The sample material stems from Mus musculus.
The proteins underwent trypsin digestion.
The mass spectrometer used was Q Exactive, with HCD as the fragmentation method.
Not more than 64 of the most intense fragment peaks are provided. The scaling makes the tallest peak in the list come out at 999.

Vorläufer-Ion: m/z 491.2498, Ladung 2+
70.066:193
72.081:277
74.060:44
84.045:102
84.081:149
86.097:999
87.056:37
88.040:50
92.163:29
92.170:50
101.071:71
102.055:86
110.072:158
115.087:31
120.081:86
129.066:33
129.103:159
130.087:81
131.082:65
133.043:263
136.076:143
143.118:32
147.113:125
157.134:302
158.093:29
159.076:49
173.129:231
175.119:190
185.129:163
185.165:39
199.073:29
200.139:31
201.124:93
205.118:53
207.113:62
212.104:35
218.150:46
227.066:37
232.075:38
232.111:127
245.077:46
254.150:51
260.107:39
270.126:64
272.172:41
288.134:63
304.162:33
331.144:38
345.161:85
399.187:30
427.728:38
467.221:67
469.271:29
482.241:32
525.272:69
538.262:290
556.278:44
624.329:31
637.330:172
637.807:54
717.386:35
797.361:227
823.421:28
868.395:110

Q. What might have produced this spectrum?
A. LAC(cam)VAYER
Posterior probability: 0.99

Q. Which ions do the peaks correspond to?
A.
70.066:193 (?)
72.081:277 (immonium V)
74.060:44 (?)
84.045:102 (immonium E-H2O)
84.081:149 (?)
86.097:999 (immonium L/I)
87.056:37 (?)
88.040:50 (?)
92.163:29 (?)
92.170:50 (?)
101.071:71 (?)
102.055:86 (immonium E)
110.072:158 (?)
115.087:31 (?)
120.081:86 (?)
129.066:33 (?)
129.103:159 (?)
130.087:81 (?)
131.082:65 (?)
133.043:263 (immonium C(cam))
136.076:143 (immonium Y)
143.118:32 (?)
147.113:125 (?)
157.134:302 (a2)
158.093:29 (y1-NH3)
159.076:49 (?)
173.129:231 (?)
175.119:190 (y1)
185.129:163 (b2)
185.165:39 (?)
199.073:29 (?)
200.139:31 (?)
201.124:93 (?)
205.118:53 (?)
207.113:62 (?)
212.104:35 (?)
218.150:46 (?)
227.066:37 (?)
232.075:38 (int. AC(cam))
232.111:127 (int. C(cam)V-CO)
245.077:46 (?)
254.150:51 (?)
260.107:39 (int. C(cam)V)
270.126:64 (?)
272.172:41 (?)
288.134:63 (?)
304.162:33 (y2)
331.144:38 (int. AC(cam)V)
345.161:85 (b3)
399.187:30 (y6++)
427.728:38 (?)
467.221:67 (y3)
469.271:29 (?)
482.241:32 (prec-H2O++)
525.272:69 (?)
538.262:290 (y4)
556.278:44 (?)
624.329:31 (?)
637.330:172 (y5)
637.807:54 (?)
717.386:35 (?)
797.361:227 (y6)
823.421:28 (?)
868.395:110 (y7)

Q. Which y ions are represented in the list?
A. y1, y2, y3, y4, y5, y6 and y7.